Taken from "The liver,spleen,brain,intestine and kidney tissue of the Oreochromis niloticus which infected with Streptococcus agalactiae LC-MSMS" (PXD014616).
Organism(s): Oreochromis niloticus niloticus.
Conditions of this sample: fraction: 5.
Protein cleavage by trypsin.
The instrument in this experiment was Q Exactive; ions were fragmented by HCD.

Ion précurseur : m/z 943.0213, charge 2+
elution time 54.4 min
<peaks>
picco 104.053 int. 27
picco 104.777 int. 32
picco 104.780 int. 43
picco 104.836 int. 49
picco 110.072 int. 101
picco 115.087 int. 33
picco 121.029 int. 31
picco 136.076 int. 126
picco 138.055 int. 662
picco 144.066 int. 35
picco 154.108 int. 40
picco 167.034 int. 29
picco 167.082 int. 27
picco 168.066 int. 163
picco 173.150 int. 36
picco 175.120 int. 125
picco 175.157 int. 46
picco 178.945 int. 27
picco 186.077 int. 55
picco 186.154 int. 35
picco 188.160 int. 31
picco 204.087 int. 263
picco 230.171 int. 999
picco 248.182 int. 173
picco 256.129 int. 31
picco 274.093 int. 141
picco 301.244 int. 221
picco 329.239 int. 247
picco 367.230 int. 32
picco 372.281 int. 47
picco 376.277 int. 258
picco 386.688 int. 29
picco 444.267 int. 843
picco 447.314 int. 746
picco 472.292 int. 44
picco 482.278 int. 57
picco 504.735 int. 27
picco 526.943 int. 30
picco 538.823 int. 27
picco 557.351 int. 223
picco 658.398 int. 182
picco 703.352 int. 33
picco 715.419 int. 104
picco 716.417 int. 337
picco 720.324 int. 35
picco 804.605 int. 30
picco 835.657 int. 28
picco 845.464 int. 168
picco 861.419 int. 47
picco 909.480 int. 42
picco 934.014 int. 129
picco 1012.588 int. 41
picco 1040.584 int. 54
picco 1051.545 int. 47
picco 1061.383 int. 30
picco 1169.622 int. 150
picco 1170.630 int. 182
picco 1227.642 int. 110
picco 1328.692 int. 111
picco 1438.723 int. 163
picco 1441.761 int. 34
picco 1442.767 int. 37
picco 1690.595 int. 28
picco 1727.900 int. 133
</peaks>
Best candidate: (+229.16)-VDITGPEVEGPDAK(+229.16) - 0.99
Modified residues: a TMT 6/10/11-plex tag on the N-terminus and a TMT 6/10/11-plex tag on K14 | Precursor mass error: +1.8 ppm | Bond coverage: 9 of 13 | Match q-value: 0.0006 | Protein match: AHNAK nucleoprotein (AHNAK, A0A669F3B5) | Protein's organism: Oreochromis niloticus | Measured neutral mass: 1884.028 Da
Peaks accounted for:
376.28 y1
447.31 y2
716.42 y5
845.46 y6
1170.63 y9
1227.64 y10
1328.69 y11
329.24 b1
444.27 b2
557.35 b3
658.40 b4
715.42 b5
1040.58 b8
1169.62 b9
1438.72 b12
301.24 a1
1012.59 a8
934.01 p-H2O++
256.13 TGP internal
230.17 cleaved tag